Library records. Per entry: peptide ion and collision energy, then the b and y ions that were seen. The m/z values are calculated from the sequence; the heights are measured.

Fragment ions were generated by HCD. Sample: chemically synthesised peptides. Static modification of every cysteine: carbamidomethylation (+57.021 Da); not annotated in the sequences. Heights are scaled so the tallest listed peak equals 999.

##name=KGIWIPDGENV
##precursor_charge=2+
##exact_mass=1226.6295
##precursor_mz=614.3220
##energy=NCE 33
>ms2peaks
118.086 | 140 [y1]
186.124 | 80 [b2]
232.129 | 280 [y2]
299.208 | 190 [b3]
418.193 | 10 [y4]
485.287 | 280 [b4]
498.761 | 10 [b9++]
598.371 | 999 [b5]
630.273 | 440 [y6]
695.424 | 20 [b6]
743.357 | 40 [y7]
810.451 | 80 [b7]
867.472 | 90 [b8]
996.515 | 200 [b9]
1110.558 | 80 [b10]
$$$$

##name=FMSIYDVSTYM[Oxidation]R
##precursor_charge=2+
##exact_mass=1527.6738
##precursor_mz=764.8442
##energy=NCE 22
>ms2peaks
175.119 | 50 [y1]
279.116 | 340 [b2]
322.154 | 20 [y2]
366.148 | 250 [b3]
479.232 | 120 [b4]
485.218 | 80 [y3]
525.732 | 50 [y8++]
586.265 | 120 [y4]
625.790 | 110 [y10++]
642.296 | 50 [b5]
673.297 | 519 [y5]
691.310 | 50 [y11++]
757.323 | 90 [b6]
772.366 | 240 [y6]
856.391 | 30 [b7]
887.393 | 480 [y7]
1050.456 | 999 [y8]
1163.540 | 200 [y9]
1250.572 | 709 [y10]
$$$$

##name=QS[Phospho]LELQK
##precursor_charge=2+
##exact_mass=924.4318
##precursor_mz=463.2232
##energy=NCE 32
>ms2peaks
147.113 | 999 [y1]
259.153 | 90 [y4++]
275.171 | 460 [y2]
296.064 | 60 [b2]
315.695 | 10 [y5++]
388.255 | 839 [y3]
409.148 | 20 [b3]
517.298 | 869 [y4]
538.191 | 80 [b4]
630.382 | 170 [y5]
651.275 | 30 [b5]
779.333 | 20 [b6]
797.380 | 40 [y6]
$$$$

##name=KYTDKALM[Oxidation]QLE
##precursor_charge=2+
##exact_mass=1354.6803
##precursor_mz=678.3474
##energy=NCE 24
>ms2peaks
148.060 | 60 [y1]
261.145 | 120 [y2]
292.166 | 140 [b2]
389.203 | 100 [y3]
393.213 | 70 [b3]
484.250 | 30 [b8++]
508.240 | 140 [b4]
536.238 | 100 [y4]
548.279 | 320 [b9++]
604.821 | 999 [b10++]
636.335 | 110 [b5]
649.323 | 40 [y5]
707.372 | 70 [b6]
720.360 | 30 [y6]
820.456 | 120 [b7]
848.455 | 80 [y7]
963.482 | 40 [y8]
967.492 | 120 [b8]
1064.529 | 200 [y9]
1095.550 | 70 [b9]
1227.593 | 150 [y10]
$$$$

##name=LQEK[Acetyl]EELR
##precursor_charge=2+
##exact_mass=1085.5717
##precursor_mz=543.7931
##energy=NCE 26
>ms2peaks
175.119 | 70 [y1]
242.150 | 470 [b2]
288.203 | 120 [y2]
358.701 | 20 [y5++]
371.193 | 70 [b3]
417.246 | 80 [y3]
423.222 | 30 [y6++]
487.251 | 230 [y7++]
541.298 | 30 [b4]
546.288 | 190 [y4]
670.341 | 10 [b5]
716.394 | 220 [y5]
799.383 | 20 [b6]
845.436 | 999 [y6]
973.495 | 70 [y7]
$$$$

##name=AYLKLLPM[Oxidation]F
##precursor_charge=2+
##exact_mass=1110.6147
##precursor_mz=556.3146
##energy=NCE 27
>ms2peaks
166.086 | 180 [y1]
235.108 | 280 [b2]
313.122 | 110 [y2]
348.192 | 70 [b3]
351.731 | 20 [b6++]
400.257 | 230 [b7++]
410.174 | 999 [y3]
473.775 | 60 [b8++]
476.287 | 50 [b4]
520.796 | 10 [y8++]
523.258 | 60 [y4]
589.371 | 180 [b5]
636.343 | 10 [y5]
702.455 | 689 [b6]
764.438 | 160 [y6]
799.508 | 40 [b7]
877.522 | 370 [y7]
946.543 | 160 [b8]
1040.585 | 20 [y8]
$$$$

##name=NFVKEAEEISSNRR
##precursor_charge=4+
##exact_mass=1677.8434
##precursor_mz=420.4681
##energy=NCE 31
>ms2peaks
175.119 | 190 [y1]
266.651 | 40 [y4++]
310.167 | 519 [y5++]
366.709 | 669 [y6++]
431.230 | 999 [y7++]
440.229 | 120 [y11+++]
473.251 | 70 [y12+++]
489.282 | 30 [b4]
495.752 | 809 [y8++]
522.274 | 140 [y13+++]
531.270 | 949 [y9++]
595.792 | 789 [y10++]
619.327 | 70 [y5]
659.839 | 360 [y11++]
689.362 | 60 [b6]
709.373 | 40 [y12++]
$$$$

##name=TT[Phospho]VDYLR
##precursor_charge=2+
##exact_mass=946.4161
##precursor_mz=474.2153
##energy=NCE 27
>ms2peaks
175.119 | 110 [y1]
283.069 | 80 [b2]
288.203 | 50 [y2]
333.184 | 40 [y5++]
451.266 | 280 [y3]
566.293 | 999 [y4]
665.362 | 490 [y5]
846.376 | 10 [y6]
$$$$

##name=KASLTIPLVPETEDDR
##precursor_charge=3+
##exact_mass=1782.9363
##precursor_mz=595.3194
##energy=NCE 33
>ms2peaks
175.119 | 360 [y1]
200.139 | 10 [b2]
290.146 | 360 [y2]
356.224 | 160 [b7++]
400.255 | 30 [b4]
405.173 | 60 [y3]
412.766 | 10 [b8++]
431.183 | 879 [y7++]
480.717 | 20 [y8++]
501.303 | 70 [b5]
534.215 | 60 [y4]
614.387 | 589 [b6]
635.263 | 450 [y5]
711.440 | 50 [b7]
824.524 | 480 [b8]
828.428 | 20 [y15++]
861.358 | 999 [y7]
923.592 | 130 [b9]
960.427 | 30 [y8]
1073.511 | 10 [y9]
$$$$

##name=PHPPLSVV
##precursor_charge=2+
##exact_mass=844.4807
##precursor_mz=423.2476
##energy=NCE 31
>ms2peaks
118.086 | 999 [y1]
217.155 | 230 [y2]
235.119 | 529 [b2]
271.658 | 50 [b5++]
315.174 | 80 [b6++]
332.172 | 120 [b3]
429.224 | 90 [b4]
542.309 | 260 [b5]
629.341 | 789 [b6]
728.409 | 220 [b7]
$$$$

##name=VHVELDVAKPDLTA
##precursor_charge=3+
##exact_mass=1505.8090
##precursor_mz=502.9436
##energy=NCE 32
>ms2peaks
191.103 | 440 [y2]
237.135 | 999 [b2]
336.203 | 430 [b3]
465.246 | 310 [b4]
516.266 | 100 [y5]
578.330 | 210 [b5]
602.322 | 370 [b11++]
644.361 | 90 [y6]
658.864 | 120 [b12++]
693.357 | 619 [b6]
715.398 | 120 [y7]
792.425 | 330 [b7]
863.462 | 340 [b8]
991.557 | 50 [b9]
$$$$